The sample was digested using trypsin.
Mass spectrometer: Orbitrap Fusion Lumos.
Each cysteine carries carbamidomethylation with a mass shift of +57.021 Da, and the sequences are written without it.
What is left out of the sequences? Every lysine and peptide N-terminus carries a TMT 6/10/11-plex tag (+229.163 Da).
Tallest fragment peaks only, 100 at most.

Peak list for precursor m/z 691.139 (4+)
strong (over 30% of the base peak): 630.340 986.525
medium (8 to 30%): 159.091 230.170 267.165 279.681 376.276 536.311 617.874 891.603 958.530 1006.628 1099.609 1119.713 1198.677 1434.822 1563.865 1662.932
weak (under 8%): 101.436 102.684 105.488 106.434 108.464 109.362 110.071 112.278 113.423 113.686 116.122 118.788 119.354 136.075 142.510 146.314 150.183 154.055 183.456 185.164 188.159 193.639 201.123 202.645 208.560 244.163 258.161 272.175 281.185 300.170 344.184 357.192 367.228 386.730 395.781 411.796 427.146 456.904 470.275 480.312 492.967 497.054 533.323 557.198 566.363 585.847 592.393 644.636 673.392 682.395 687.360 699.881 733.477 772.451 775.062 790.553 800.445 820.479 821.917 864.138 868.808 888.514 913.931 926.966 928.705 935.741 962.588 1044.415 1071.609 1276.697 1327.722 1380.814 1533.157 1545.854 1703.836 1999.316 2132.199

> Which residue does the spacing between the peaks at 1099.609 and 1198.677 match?
The gap equals 99.068 and corresponds to valine (V), which has a residue mass of 99.068.

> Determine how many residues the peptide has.
The peptide has 18 residues.

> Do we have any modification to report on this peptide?
Yes, the peptide bears deamidation on N3.

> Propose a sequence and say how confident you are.
* REN(deam)GLWIVEAEDIDTGKK (confidence 99%)

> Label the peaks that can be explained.
imm(W) (159.091), b1^2+ (193.639), intact tag (230.170), b2^2+ (258.161), int(LW-28) (272.175), int(LW) (300.170), b4^2+ (344.184), int(GLW) (357.192), y1 (376.276), y3^2+ (395.781), int(GLWI) (470.275), y7^2+ (617.874), b3 (630.340), y8-18^2+ (673.392), y8^2+ (682.395), b4 (687.360), b10^2+ (699.881), a5 (772.451), y3 (790.553), b5 (800.445), b12^2+ (821.917), y12^2+ (888.514), y4 (891.603), b14-18^2+ (926.966), a6 (958.530), b6 (986.525), y5 (1006.628), a7 (1071.609), b7 (1099.609), y6 (1119.713), b8 (1198.677), b9 (1327.722), y9 (1434.822), y10-18 (1545.854), y10 (1563.865), y11 (1662.932), y15 (2132.199)

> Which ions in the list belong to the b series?
b1, b2, b3, b4, b5, b6, b7, b8, b9, b10 and b12.

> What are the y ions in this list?
y1, y3, y4, y5, y6, y7, y8, y9, y10, y11, y12 and y15.

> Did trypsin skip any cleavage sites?
2; cleavage was missed after R1 and K17.